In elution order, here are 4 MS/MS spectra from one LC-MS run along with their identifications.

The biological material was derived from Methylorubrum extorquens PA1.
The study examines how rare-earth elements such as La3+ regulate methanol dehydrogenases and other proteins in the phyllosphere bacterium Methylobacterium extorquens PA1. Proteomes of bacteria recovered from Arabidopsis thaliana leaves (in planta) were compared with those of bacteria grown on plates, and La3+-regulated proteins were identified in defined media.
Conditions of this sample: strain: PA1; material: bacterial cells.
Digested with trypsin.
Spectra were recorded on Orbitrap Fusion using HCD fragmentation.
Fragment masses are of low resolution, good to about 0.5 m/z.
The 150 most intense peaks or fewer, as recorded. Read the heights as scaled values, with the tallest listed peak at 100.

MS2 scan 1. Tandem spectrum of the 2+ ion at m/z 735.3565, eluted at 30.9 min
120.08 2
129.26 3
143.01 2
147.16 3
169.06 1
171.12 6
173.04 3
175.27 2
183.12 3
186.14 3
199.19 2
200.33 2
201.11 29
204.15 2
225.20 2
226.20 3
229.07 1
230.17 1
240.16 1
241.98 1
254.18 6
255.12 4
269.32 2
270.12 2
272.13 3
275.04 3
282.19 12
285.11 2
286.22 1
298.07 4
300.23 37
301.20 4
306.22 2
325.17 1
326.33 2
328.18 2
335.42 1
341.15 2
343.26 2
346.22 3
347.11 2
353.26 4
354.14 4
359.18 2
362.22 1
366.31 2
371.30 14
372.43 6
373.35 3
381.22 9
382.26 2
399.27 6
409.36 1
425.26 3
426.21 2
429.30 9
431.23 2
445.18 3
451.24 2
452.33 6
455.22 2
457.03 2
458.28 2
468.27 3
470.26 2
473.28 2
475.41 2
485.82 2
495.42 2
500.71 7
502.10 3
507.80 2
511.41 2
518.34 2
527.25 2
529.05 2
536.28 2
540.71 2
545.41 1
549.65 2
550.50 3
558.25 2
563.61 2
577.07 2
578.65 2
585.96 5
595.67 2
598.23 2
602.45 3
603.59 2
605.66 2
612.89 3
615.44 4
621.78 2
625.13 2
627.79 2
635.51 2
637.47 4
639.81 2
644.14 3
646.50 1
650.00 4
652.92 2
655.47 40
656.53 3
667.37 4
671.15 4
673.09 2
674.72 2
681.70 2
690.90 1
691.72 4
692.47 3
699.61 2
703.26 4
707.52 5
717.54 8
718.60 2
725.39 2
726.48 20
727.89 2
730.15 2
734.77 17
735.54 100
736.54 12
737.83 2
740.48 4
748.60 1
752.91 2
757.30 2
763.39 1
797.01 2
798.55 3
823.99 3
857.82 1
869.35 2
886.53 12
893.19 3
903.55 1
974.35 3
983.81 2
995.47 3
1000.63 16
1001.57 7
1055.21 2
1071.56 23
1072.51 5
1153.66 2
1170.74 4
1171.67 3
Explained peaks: y1 at 147.16, y2 at 204.15, y5 at 429.30, y7 at 655.47, y9 at 886.53, y10 at 1000.63, y11 at 1071.56, y12 at 1170.74, y12^2+ at 585.96, y14^2+ at 671.15, b2 at 201.11, b3 at 300.23, b4 at 399.27, b5 at 470.26, y1-18 at 129.26, y7-18 at 637.47, y12-17 at 1153.66, b2-18 at 183.12, b3-18 at 282.19, b4-18 at 381.22, b5-18 at 452.33, a2 at 173.04, a4 at 371.30, b4-18 iso1 at 382.26, y7 iso1 at 656.53, y10 iso1 at 1001.57, y11 iso1 at 1072.51, y12 iso1 at 1171.67
Rank 1: EAVVANC[+57.0215]APEGPAGK
ID confidence: 99%

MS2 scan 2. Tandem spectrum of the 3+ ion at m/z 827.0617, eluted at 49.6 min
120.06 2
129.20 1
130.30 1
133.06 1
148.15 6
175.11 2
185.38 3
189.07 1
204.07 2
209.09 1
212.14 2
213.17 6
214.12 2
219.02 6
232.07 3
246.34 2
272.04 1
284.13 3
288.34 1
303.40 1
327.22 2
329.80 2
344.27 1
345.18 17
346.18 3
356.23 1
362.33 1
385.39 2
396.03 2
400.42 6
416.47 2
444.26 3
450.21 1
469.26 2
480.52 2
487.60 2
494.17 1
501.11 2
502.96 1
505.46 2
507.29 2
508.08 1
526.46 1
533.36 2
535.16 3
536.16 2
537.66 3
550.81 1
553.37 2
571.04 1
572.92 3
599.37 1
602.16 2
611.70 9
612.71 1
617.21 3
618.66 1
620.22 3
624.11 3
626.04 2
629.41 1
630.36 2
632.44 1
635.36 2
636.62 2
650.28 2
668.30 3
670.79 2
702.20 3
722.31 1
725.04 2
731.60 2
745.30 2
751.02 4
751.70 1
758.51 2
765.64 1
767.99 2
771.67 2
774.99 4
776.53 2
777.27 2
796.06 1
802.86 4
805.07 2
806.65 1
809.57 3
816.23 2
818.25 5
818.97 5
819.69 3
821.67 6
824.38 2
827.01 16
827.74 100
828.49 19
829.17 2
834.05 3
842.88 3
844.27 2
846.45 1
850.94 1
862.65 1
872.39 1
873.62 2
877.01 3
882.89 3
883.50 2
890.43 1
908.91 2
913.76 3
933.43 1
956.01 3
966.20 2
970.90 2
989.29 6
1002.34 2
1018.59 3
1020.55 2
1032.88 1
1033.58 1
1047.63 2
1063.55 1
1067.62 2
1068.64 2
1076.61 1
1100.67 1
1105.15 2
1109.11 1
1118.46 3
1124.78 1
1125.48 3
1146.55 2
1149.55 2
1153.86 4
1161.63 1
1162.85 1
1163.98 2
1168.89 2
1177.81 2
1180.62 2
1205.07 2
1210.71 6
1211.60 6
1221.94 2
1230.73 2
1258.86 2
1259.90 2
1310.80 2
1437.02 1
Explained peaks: y2 at 246.34, y3 at 345.18, y10 at 872.39, y13^2+ at 611.70, y20^2+ at 1032.88, y22^2+ at 1125.48, b6 at 553.37, y1-18 at 129.20, b3-18 at 212.14
Rank 1: GTAEGHYGWDAIPDHTTGGGGPVVK
ID confidence: 95%

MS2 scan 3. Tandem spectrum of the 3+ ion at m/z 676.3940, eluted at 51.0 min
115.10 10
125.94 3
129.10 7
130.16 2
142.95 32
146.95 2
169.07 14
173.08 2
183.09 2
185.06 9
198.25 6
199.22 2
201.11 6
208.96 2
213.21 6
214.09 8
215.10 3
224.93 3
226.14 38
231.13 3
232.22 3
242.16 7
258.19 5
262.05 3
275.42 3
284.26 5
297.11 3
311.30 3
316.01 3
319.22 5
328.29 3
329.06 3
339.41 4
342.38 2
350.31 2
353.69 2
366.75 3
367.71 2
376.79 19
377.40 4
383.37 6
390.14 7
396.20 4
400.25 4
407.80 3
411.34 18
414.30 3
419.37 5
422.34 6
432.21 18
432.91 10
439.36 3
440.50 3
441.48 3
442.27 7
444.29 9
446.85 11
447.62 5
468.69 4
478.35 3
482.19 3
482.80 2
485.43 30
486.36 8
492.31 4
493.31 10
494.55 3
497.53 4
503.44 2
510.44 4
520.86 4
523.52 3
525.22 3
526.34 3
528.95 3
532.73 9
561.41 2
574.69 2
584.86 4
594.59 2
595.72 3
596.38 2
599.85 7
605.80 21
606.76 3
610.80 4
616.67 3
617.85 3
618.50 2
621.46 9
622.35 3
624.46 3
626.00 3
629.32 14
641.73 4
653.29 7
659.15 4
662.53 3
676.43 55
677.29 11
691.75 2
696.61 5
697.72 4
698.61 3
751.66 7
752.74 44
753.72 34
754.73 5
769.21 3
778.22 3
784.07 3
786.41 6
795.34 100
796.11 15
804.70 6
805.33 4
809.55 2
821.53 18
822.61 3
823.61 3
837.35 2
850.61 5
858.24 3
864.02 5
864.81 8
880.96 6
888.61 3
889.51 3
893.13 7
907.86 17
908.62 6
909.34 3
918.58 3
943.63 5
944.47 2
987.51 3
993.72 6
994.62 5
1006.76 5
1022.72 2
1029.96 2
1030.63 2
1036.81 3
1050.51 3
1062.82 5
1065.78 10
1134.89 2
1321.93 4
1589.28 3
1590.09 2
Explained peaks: y4 at 485.43, y7 at 752.74, y7^2+ at 376.79, y9 at 993.72, y10^2+ at 532.73, y12 at 1321.93, y15^2+ at 795.34, y17^2+ at 907.86, y17^3+ at 605.80, b2 at 142.95, b3 at 214.09, b4 at 311.30, b5 at 439.36, a2 at 115.10, a5 at 411.34, y18^3+ or b13-18^2+ at 629.32, y4 iso1 at 486.36
Rank 1: AAAPQPVAQEALQPAVPIKK
ID confidence: 99%
Source protein: Transcriptional regulatory protein mucR (mucR, A0A2N9AZ28)

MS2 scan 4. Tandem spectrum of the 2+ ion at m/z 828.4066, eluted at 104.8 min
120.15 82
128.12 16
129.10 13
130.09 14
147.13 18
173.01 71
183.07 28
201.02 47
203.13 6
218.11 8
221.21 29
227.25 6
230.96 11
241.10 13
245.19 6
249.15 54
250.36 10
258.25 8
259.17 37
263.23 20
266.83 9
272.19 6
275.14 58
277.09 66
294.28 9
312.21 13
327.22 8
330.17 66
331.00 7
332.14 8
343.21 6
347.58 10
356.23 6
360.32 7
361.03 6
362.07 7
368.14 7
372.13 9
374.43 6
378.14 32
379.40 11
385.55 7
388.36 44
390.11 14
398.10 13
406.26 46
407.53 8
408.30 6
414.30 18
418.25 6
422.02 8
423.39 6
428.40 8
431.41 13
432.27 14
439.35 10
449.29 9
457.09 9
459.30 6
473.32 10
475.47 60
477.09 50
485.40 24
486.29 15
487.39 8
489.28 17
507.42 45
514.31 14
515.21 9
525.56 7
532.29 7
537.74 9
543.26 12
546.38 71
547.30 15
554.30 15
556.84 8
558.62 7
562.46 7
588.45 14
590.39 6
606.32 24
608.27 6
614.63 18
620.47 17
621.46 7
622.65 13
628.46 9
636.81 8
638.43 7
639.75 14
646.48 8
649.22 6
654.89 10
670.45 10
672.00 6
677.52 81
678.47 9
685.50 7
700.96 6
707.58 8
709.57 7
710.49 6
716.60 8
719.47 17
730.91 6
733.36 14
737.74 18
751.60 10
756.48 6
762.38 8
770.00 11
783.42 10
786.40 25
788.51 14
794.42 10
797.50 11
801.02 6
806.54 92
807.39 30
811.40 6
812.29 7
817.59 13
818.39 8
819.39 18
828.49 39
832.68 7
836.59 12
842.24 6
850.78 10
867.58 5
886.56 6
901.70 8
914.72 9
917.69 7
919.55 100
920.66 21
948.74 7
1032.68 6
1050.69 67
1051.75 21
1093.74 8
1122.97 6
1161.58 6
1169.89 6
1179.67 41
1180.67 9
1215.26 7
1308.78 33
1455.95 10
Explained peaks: y1 at 147.13, y2 at 218.11, y3 at 275.14, y4 at 388.36, y5 at 475.47, y6 at 546.38, y7 at 677.52, y8 at 806.54, y9 at 919.55, y10 at 1050.69, y11 at 1179.67, y11^2+ at 590.39, y12 at 1308.78, y12^2+ at 654.89, y13 at 1455.95, b2 at 201.02, b4 at 477.09, b5 at 606.32, y1-17 at 130.09, y3-17 at 258.25, y8-18 at 788.51, y9-18 at 901.70, y10-18 at 1032.68, y11-18 at 1161.58, b2-18 at 183.07, b4-18 at 459.30, b5-18 at 588.45, b6-18 at 719.47, a2 at 173.01, a4 at 449.29, p-18^2+ at 819.39, imm. F at 120.15, y6 iso1 at 547.30, y7 iso1 at 678.47, y8 iso1 at 807.39, y9 iso1 at 920.66, y10 iso1 at 1051.75, y11 iso1 at 1180.67
Rank 1: VTFEEMLEMASLGAK
ID confidence: 99%